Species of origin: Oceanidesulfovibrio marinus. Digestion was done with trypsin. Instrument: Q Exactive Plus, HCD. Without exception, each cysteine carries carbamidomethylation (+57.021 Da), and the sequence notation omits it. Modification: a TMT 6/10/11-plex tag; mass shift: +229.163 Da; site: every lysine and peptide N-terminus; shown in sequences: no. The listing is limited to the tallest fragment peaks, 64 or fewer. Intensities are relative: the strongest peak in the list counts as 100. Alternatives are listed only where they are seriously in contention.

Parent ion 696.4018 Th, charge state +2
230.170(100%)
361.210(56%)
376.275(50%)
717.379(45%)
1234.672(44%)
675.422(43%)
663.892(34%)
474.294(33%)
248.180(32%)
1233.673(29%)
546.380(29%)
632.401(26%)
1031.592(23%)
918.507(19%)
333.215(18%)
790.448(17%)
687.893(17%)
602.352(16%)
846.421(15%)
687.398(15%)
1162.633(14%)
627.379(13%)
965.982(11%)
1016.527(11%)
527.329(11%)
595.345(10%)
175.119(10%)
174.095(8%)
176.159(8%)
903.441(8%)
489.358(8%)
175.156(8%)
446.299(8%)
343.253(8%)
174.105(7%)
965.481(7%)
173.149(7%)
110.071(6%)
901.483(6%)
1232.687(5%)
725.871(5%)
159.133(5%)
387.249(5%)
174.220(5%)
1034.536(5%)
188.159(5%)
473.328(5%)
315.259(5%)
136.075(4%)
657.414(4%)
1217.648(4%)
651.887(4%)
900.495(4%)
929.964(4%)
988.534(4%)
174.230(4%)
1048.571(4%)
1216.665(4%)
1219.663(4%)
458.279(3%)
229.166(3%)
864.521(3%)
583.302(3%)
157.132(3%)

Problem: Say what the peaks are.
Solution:
y1: 376.275
y2: 489.358
y3: 546.380
y4: 675.422
y5: 790.448
y6: 918.507
y7: 1031.592
b1: 361.210
b2: 474.294
b3: 602.352
b4: 717.379
b5: 846.421
b6: 903.441
b7: 1016.527
y4-H2O: 657.414
y6-H2O: 900.495
y6-NH3: 901.483
a1: 333.215
a2: 446.299
a7: 988.534
precursor-H2O^2: 687.398
precursor-NH3^2: 687.893
intact tag: 230.170

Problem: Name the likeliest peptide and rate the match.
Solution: MIQDEGLK (confidence 0.99)

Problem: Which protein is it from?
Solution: Nucleoside diphosphate kinase (ndk, A0A6P1ZEC6), residues 25 to 32.

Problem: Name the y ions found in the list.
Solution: y1, y2, y3, y4, y5, y6 and y7.